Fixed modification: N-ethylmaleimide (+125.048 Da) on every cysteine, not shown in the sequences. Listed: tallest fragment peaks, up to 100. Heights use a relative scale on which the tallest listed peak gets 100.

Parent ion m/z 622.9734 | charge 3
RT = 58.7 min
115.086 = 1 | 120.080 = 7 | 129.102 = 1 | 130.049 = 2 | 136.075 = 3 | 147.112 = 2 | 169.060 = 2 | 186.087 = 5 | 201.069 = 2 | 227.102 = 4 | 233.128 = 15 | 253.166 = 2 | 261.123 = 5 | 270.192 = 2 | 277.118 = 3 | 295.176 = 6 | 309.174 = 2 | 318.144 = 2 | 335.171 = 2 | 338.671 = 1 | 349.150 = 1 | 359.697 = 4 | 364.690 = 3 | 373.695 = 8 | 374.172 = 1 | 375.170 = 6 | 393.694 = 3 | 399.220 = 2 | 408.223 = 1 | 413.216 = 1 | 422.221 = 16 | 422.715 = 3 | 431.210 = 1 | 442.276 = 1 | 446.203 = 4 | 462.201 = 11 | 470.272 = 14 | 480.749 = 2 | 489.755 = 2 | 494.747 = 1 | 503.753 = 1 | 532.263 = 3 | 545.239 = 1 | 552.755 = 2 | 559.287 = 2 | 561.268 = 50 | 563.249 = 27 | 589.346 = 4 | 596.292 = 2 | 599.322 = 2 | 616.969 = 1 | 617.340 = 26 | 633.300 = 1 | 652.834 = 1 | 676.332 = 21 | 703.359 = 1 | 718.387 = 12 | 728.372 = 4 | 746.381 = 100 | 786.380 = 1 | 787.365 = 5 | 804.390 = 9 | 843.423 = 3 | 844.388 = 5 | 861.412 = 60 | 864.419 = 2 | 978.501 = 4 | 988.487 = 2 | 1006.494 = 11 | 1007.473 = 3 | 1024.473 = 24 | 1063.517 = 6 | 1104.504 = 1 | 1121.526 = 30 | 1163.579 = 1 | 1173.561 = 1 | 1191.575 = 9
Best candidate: LRAEFEPYGQITSCK
Posterior probability: 99%
Other candidates: none close
Modified residues: only the fixed ones; Chemical formula: C83H127N21O26S; Error: +0.1 ppm; Matched intensity: 94%; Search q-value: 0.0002; Observed mass: 1865.898 Da
Ions assigned:
147.112  y1 +K
375.170  y2 +C
462.201  y3 +S
563.249  y4 +T
676.332  y5 +I
338.671  y5++
804.390  y6 +Q
861.412  y7 +G
431.210  y7++
1024.473  y8 +Y
1121.526  y9 +P
561.268  y9++
270.192  b2 +LR
470.272  b4 +AE
617.340  b5 +F
309.174  b5++
746.381  b6 +E
373.695  b6++
422.221  b7++ +P
1006.494  b8 +Y
503.753  b8++
1063.517  b9 +G
532.263  b9++
1191.575  b10 +Q
596.292  b10++
652.834  b11++ +I
703.359  b12++ +T
129.102  y1-H2O
545.239  y4-H2O
786.380  y6-H2O
787.365  y6-NH3
393.694  y6-H2O++
844.388  y7-NH3
1104.504  y9-NH3
552.755  y9-NH3++
253.166  b2-NH3
728.372  b6-H2O
364.690  b6-H2O++
413.216  b7-H2O++
988.487  b8-H2O
494.747  b8-H2O++
1173.561  b10-H2O
442.276  a4
589.346  a5
718.387  a6
978.501  a8
1163.579  a10
616.969  parent-H2O+++
186.087  int(GQ)
227.102  int(EP)
233.128  int(PY-CO)
261.123  int(PY)
277.118  int(EF)
318.144  int(PYG)
349.150  int(YGQ)
374.172  int(FEP)
446.203  int(PYGQ)
559.287  int(PYGQI)
120.080  immonium F
136.075  immonium Y

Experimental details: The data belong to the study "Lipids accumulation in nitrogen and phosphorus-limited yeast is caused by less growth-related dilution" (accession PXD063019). The study's record names Yarrowia lipolytica and Rhodotorula toruloides. Enzyme: trypsin. Peptides were fragmented with HCD.